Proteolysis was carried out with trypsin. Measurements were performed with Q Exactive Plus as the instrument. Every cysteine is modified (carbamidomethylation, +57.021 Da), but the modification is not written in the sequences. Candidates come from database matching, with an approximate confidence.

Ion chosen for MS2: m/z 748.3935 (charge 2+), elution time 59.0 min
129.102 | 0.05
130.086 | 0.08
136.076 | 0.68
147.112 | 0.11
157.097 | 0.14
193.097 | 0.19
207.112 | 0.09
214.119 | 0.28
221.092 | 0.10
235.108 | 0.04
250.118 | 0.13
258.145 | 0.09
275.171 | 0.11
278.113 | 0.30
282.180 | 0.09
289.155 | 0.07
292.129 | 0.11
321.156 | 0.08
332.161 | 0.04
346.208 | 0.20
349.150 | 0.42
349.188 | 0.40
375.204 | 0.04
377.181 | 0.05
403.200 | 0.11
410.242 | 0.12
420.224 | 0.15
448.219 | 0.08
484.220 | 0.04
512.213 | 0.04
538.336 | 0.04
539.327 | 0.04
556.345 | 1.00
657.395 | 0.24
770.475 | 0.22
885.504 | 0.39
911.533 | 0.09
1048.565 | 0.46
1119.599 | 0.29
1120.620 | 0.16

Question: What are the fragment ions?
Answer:
* 147.112 = y1
* 275.171 = y2
* 346.208 = y3
* 556.345 = y5
* 657.395 = y6
* 770.475 = y7
* 885.504 = y8
* 1048.565 = y9
* 1119.599 = y10
* 157.097 = b2
* 214.119 = b3
* 377.181 = b4
* 448.219 = b5
* 130.086 = y1-NH3
* 258.145 = y2-NH3
* 129.102 = a2
* 349.188 = a4
* 420.224 = a5
* 193.097 = int GY-CO
* 207.112 = int YA-CO
* 221.092 = int GY
* 235.108 = int YA
* 278.113 = int GGY
* 282.180 = int PLA
* 292.129 = int GYA
* 349.150 = int GGYA
* 410.242 = int PLAQ
* 136.076 = Imm-Y

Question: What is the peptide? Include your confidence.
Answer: VGGYAYDLTPLAQK, probability 99%

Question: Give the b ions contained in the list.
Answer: b2, b3, b4 and b5.